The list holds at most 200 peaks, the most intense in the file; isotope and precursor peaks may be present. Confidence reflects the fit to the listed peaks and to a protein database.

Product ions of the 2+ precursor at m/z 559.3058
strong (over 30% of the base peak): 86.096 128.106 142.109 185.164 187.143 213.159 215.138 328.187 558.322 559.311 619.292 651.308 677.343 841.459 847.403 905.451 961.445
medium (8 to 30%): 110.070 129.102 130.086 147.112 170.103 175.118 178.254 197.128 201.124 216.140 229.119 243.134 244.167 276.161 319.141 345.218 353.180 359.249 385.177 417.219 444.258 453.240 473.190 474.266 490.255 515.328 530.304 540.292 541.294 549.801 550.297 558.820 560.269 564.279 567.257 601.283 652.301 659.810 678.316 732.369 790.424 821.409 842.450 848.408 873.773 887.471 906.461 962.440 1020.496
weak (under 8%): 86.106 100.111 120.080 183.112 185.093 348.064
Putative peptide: LVDIM(ox)INQR, probability 99%
Theoretical neutral mass: 1116.5961 Da | Cleavages seen: 6 of 8 | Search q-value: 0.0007 | Neutral mass: 1116.597 Da
Assigned peaks: 86.096 = imm. L/I; 175.118 = y1; 185.164 = a2; 213.159 = b2; 328.187 = b3; 417.219 = y3; 530.304 = y4; 677.343 = y5; 790.424 = y6; 905.451 = y7; 906.461 = y7 isotope

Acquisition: Sample conditions: organism: Saccharomyces cerevisiae. Proteolytic enzyme: trypsin. Fragmentation by HCD.